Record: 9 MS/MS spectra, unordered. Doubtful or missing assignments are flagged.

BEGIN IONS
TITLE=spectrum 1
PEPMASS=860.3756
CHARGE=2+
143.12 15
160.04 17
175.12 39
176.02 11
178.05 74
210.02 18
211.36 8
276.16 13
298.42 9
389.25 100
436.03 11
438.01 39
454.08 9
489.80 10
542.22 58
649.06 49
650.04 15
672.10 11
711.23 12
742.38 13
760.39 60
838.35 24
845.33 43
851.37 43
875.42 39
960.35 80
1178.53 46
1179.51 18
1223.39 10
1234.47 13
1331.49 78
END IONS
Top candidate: GLAYDTSDDQQDITR, carrying a sodium ion in place of a proton (+21.982 Da) at an undetermined site
Assignment confidence: low, 40%
Other contenders: other [low, 60%]
Peaks accounted for:
143.12: a2
175.12: y1
276.16: y2
389.25: y3
542.22: b5
742.38: y6-H2O
760.39: y6
845.33: b8
851.37: prec-H2O++
875.42: y7
960.35: b9
1331.49: b12

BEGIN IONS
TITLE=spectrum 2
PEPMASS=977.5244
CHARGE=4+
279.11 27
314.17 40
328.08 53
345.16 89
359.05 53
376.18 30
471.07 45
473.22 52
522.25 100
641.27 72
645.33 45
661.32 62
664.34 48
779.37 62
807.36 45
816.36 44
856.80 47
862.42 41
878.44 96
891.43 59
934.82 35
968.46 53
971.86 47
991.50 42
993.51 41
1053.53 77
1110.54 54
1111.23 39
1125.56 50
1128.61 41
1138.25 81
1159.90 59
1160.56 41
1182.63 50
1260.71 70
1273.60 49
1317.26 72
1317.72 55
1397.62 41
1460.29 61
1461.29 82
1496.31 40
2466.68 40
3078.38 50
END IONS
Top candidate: C[Carbamidomethyl]ALQNAASVAGMVLTTQAIVVDKPKPKAPAAAAPEGLM[Oxidation]V as its M+2 isotope
Assignment confidence: low, 55%
Other contenders: other [low, 45%]
Peaks accounted for:
314.17: int(VVD)
345.16: b3
473.22: b4
641.27: b6-NH3
661.32: y6
816.36: b8
968.46: b10-H2O
1273.60: b13
1460.29: y29++

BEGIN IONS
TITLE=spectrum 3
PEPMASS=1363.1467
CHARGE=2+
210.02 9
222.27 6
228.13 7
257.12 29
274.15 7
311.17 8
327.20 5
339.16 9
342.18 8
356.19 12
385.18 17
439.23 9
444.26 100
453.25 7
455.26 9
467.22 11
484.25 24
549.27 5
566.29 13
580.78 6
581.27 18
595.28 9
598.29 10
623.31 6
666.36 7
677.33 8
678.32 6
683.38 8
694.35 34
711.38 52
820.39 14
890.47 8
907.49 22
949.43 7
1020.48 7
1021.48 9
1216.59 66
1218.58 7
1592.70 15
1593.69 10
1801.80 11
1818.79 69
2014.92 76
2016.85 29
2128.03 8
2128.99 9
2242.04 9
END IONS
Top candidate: GAQQVNLPVPEGCTDPVAENFDPTAR
Assignment confidence: fairly high, 90%
Other contenders: nothing close
Taxon: Arabidopsis thaliana
Peaks accounted for:
228.13: int(QV)
257.12: b3
327.20: int(VNL)
342.18: int(QVN)
356.19: int(QQV)
385.18: b4
444.26: y4
455.26: int(QVNL)
467.22: b5-NH3
484.25: b5
581.27: b6-NH3
598.29: b6
683.38: a7
694.35: b7-NH3
711.38: b7
820.39: y7
890.47: b9-NH3
907.49: b9
949.43: y8
1020.48: y9
1021.48: y9 M+1
1216.59: y11
1592.70: y15
1818.79: y17
2014.92: y19
2242.04: y21

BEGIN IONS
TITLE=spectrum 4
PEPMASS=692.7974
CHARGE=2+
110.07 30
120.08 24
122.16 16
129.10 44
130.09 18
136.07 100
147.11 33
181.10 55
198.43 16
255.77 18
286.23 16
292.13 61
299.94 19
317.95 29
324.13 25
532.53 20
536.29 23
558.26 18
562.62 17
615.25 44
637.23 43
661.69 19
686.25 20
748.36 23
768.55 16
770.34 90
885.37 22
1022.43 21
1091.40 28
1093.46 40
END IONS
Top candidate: YQAHDPDNQFK and a sodium ion in place of a proton (+21.982 Da), position not fixed by the fragments
Assignment confidence: fairly high, 90%
Other contenders: nothing close
Peaks accounted for:
110.07: immonium H
120.08: immonium F
129.10: y1-H2O
130.09: y1-NH3
136.07: immonium Y
147.11: y1
292.13: b2
324.13: int(AHD)
536.29: y4
615.25: b5
770.34: y6
885.37: y7
1022.43: y8
1091.40: b9
1093.46: y9

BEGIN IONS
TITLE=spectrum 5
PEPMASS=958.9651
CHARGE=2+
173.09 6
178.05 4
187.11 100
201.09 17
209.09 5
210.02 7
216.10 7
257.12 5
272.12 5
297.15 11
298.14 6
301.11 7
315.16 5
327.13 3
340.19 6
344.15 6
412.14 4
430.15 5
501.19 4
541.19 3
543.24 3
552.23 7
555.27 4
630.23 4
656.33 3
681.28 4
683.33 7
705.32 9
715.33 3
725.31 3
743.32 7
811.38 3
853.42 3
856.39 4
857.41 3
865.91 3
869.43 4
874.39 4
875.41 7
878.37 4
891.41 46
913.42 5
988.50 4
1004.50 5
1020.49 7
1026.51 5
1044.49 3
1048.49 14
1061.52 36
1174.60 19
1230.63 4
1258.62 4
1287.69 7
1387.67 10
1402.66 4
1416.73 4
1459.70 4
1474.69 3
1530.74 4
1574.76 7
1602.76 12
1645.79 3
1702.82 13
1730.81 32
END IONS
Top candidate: AEAGGDELLGLPLESQQPA and a sodium ion in place of a proton (+21.982 Da), position not fixed by the fragments
Assignment confidence: fairly high, 90%
Other contenders: nothing close
Peaks accounted for:
173.09: a2
187.11: y2
201.09: b2
216.10: int(SQ)
257.12: int(QQ)
272.12: b3
297.15: y3-H2O
298.14: y3-NH3
301.11: int(AGGD)
315.16: y3
344.15: int(SQQ)
501.19: b6
630.23: b7
681.28: y6
705.32: int(PLE[Cation:Na]SQQ)
715.33: a8
725.31: b8-H2O
743.32: b8
856.39: b9
874.39: y8-NH3
891.41: y8
913.42: b10
1004.50: y9
1026.51: b11
1044.49: y10-NH3
1061.52: y10
1174.60: y11
1287.69: y12
1387.67: b14
1416.73: y13
1474.69: b15
1574.76: a16
1602.76: b16
1645.79: y16
1702.82: a17
1730.81: b17

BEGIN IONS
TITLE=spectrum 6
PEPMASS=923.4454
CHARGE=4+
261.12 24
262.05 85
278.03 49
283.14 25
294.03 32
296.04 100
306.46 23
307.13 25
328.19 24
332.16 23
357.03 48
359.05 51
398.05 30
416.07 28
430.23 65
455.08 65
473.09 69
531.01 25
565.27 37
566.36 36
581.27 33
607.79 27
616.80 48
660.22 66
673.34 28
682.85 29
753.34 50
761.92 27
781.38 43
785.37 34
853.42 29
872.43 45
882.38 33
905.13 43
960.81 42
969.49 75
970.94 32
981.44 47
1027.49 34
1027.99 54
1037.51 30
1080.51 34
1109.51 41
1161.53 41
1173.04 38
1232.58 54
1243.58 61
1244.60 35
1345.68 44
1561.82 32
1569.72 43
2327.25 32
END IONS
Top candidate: SVDETMRTLQALQYIQENPDEVC[Carbamidomethyl]PAGWKPGEK as its M+1 isotope
Assignment confidence: fairly high, 90%
Other contenders: nothing close
Taxon: Arabidopsis thaliana
Peaks accounted for:
430.23: y4
565.27: y10++
581.27: b10++
607.79: b11-H2O++
616.80: b11++
673.34: b12++
785.37: y14++
969.49: y9
970.94: y17++
1027.49: y18++
1027.99: y18++ M+1
1161.53: b10
1173.04: y20++
1232.58: b11
1345.68: b12
1569.72: y14

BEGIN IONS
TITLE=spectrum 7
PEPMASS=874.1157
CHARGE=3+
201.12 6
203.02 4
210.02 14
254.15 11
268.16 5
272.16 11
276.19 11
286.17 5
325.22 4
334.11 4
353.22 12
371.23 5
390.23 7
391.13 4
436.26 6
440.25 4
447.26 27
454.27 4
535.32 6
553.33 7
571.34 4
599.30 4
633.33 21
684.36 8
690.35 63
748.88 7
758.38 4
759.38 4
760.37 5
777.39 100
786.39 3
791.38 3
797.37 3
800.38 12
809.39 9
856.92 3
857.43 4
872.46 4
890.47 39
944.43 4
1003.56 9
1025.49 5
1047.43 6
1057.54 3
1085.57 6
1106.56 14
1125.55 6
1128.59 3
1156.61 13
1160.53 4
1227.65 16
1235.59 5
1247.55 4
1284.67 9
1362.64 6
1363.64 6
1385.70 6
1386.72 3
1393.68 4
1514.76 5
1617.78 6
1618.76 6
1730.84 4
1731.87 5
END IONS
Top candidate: IRMGTNALVPGFEM[Oxidation]GIRDMKPGGR as its M+1 isotope
Assignment confidence: very low, 20%
Other contenders: IRMGTNALVPGFEMGIRDM[Oxidation]KPGGR as its M+1 isotope [very low, 10%]; other [medium, 70%]
Localization is not certain.
Peaks accounted for, assuming the first:
201.12: b3++
440.25: b4-H2O
758.38: b14-H2O++
760.37: y7
1362.64: y12
1363.64: y12 M+1
1386.72: b13

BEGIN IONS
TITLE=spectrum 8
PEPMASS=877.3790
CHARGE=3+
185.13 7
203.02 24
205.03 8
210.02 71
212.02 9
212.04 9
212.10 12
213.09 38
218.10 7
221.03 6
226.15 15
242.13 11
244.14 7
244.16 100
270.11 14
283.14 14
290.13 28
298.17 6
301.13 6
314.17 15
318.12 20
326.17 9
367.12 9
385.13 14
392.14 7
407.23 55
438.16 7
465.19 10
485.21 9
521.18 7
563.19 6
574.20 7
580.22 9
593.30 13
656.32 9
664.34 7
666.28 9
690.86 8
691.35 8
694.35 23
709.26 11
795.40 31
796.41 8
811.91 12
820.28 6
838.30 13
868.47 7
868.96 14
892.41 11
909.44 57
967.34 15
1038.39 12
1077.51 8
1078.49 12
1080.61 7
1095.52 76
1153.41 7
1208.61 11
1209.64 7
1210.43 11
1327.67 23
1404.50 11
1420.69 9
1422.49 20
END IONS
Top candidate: WMFDEEEAN[Deamidated]GPDIWNTTWYPK
Assignment confidence: high, 98%
Other contenders: nothing close
Taxon: Arabidopsis thaliana
Peaks accounted for:
213.09: int(PD)
226.15: y2-H2O
244.16: y2
270.11: int(N[Deamidated]GP)
290.13: a2
301.13: int(WN)
318.12: b2
326.17: int(PDI)
385.13: int(N[Deamidated]GPD)
392.14: int(FDE)
407.23: y3
465.19: b3
521.18: int(FDEE)
580.22: b4
593.30: y4
694.35: y5
709.26: b5
795.40: y6
838.30: b6
892.41: y7-NH3
909.44: y7
967.34: b7
1038.39: b8
1077.51: y8-H2O
1078.49: y8-NH3
1095.52: y8
1153.41: b9
1208.61: y9
1210.43: b10
1404.50: b12-H2O
1420.69: y11
1422.49: b12

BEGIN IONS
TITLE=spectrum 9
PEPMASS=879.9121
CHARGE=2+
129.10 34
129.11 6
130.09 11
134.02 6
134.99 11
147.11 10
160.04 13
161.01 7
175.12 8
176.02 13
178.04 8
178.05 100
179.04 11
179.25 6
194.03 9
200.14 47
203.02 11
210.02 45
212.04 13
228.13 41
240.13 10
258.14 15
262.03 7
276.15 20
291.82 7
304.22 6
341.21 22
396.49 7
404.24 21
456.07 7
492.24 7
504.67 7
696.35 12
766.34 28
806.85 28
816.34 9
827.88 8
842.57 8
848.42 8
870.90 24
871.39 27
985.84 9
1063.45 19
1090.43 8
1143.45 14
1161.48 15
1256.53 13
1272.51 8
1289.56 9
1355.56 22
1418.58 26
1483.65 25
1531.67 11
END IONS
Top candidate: NLIEQAEQDYEKEK with a sodium ion in place of a proton (+21.982 Da); the site is not settled
Assignment confidence: fairly high, 90%
Other contenders: nothing close
Peaks accounted for:
129.10: y1-H2O
130.09: y1-NH3
147.11: y1
200.14: a2
228.13: b2
258.14: y2-H2O
276.15: y2
341.21: b3
404.24: y3
696.35: y5
766.34: y12++
806.85: b13++
870.90: prec-H2O++
871.39: prec-NH3++
1063.45: b9
1161.48: y9
1289.56: y10
1355.56: b11
1418.58: y11
1483.65: b12
1531.67: y12

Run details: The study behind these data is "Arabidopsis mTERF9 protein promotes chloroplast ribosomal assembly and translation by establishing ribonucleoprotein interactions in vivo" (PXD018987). The sample was sourced from Arabidopsis thaliana. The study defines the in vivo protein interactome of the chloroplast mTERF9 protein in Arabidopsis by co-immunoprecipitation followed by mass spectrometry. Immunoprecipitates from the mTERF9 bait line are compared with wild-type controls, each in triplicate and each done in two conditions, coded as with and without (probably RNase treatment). The digestion used trypsin. Which instrument? Q Exactive.